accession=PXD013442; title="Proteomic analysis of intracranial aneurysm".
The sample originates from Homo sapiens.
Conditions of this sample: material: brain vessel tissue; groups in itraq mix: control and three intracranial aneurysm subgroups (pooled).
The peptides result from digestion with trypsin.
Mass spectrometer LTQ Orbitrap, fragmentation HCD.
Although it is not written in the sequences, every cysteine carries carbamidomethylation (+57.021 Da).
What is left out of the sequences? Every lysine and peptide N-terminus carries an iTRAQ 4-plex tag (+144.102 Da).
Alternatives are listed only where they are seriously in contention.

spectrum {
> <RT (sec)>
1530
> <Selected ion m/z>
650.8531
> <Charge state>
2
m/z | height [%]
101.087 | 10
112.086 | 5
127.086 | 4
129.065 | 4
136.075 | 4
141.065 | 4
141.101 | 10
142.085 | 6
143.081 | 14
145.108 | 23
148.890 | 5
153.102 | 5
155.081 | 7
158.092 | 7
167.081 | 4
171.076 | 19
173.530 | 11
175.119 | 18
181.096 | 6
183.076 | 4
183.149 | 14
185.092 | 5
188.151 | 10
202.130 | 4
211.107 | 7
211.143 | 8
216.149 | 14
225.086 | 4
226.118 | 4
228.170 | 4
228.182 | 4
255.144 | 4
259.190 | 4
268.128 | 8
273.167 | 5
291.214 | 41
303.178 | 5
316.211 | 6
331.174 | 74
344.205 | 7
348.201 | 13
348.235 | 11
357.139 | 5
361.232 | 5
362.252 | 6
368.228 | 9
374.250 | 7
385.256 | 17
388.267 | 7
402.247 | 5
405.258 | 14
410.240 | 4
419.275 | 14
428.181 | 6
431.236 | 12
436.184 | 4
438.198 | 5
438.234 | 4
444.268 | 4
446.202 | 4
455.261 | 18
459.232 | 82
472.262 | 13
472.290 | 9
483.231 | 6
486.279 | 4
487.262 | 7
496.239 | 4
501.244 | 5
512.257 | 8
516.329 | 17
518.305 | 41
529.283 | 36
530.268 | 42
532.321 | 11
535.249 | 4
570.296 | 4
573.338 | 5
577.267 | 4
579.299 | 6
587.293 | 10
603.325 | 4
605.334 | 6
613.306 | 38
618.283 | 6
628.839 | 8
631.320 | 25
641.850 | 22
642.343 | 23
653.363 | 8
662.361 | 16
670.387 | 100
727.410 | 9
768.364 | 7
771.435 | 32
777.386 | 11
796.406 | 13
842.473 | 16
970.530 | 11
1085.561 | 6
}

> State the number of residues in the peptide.
11 residues in total.

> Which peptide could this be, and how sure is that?
ADQATPTSPIR (secure)

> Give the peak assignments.
immonium R-NH3 = 112.09, intact tag = 145.11, y1-NH3 = 158.09, internal SP-H2O = 167.08, y1 = 175.12, internal PI-CO = 183.15, internal SP = 185.09, a1 = 188.15, internal PI = 211.14, b1 = 216.15, a2 = 303.18, b2 = 331.17, y3-NH3 = 368.23, y3 = 385.26, a3 = 431.24, y4-NH3 = 455.26, b3 = 459.23, y4 = 472.29, b4-H2O = 512.26, b4 = 530.27, y5 = 573.34, a5 = 603.33, b5-H2O = 613.31, b5 = 631.32, p-H2O++ = 641.85, p-NH3++ = 642.34, y6-NH3 = 653.36, y6 = 670.39, y7 = 771.44, y8 = 842.47, y9 = 970.53, y10 = 1085.56